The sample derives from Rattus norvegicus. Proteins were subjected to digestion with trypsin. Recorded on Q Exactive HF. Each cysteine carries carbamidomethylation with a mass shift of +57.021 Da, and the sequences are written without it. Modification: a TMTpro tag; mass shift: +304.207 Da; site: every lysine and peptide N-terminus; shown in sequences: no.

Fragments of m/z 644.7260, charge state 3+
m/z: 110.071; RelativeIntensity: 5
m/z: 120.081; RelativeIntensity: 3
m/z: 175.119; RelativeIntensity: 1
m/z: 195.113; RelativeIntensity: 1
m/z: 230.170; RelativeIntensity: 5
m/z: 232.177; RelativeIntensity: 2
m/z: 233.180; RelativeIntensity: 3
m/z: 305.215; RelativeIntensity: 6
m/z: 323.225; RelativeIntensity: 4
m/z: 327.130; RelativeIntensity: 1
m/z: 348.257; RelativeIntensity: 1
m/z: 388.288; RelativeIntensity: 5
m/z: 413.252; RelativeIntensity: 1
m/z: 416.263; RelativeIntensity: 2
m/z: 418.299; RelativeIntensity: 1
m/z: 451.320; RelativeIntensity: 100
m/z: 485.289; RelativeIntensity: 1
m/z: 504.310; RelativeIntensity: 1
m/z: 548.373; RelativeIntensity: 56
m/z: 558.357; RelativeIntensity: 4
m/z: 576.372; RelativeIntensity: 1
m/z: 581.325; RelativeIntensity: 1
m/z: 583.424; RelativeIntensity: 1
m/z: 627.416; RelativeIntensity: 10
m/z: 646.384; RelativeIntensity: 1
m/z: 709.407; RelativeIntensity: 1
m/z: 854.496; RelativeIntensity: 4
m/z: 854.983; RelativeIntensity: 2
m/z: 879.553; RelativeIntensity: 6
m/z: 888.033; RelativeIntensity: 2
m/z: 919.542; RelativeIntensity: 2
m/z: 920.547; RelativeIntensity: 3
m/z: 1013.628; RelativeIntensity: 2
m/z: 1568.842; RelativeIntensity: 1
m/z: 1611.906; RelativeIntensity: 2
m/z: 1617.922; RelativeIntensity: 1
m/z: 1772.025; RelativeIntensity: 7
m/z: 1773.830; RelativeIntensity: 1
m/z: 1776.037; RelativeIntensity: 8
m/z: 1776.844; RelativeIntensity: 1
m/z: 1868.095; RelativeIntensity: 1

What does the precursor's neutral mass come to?
Mass (neutral) 1931.156 Da, computed as (m/z − 1.00728) × 3.

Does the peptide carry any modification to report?
Negative.

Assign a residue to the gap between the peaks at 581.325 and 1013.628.
The distance between the peaks is 432.303, which fits the residue mass of lysine (K) with a TMTpro tag, 432.302.

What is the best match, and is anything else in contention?
FEKPLEEK
Posterior probability: 95%

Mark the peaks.
120.081  Imm-F
305.215  intact tag
451.320  y1
581.325  b2
709.407  y3
919.542  y5
1013.628  b3

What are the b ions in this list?
b2 and b3.